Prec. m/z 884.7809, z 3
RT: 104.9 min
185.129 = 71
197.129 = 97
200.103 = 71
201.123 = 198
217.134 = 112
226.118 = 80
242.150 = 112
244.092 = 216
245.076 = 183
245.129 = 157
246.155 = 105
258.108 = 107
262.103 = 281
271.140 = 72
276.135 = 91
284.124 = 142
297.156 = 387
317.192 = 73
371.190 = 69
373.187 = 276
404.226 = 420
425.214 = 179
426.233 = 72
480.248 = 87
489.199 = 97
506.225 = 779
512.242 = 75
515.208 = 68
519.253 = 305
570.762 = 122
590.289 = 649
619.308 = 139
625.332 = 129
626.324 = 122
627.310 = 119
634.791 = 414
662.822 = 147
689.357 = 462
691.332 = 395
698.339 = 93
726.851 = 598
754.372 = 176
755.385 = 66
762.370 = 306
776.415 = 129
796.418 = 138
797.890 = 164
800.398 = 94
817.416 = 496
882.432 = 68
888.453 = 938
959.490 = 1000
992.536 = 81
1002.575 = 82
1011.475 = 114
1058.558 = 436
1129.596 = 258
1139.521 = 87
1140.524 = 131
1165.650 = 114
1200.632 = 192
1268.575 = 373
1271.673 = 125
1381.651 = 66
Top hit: GAPAQSLEQEQELAAAVAAQVADSAAR
ID confidence: 0.99
PTMs: none | Elemental formula: C110H182N34O42 | Share of listed intensity explained: 57% | Bond coverage: 22 of 26 | From protein: Acyltransferase (MXAN_4028, Q1D566) | Location: 156-182 | Organism: Myxococcus xanthus | Observed mass: 2651.321 Da
Assignments: {"LA internal": 185.129, "AQ internal": 200.103, "SL internal": 201.123, "b3": 226.118, "AAV internal": 242.150, "y2": 246.155, "EQ internal": 258.108, "AAQ internal": 271.140, "b4": 297.156, "y3": 317.192, "LEQ internal": 371.190, "y4": 404.226, "b5": 425.214, "y10 2+": 480.248, "b6": 512.242, "EQEQ internal": 515.208, "y5": 519.253, "y6": 590.289, "b7": 625.332, "y7": 689.357, "b8": 754.372, "y8": 817.416, "b9": 882.432, "y9": 888.453, "y10": 959.490, "b10": 1011.475, "y11": 1058.558, "y12": 1129.596, "y13": 1200.632, "b12": 1268.575, "y14": 1271.673, "b13": 1381.651}

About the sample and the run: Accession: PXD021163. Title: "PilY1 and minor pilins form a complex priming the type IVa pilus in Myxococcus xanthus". Sample source (organism): Myxococcus xanthus DK 1622. Conditions of this sample: strain: DK1622 derivative. The enzyme used for digestion was trypsin. MS/MS acquired on Q Exactive.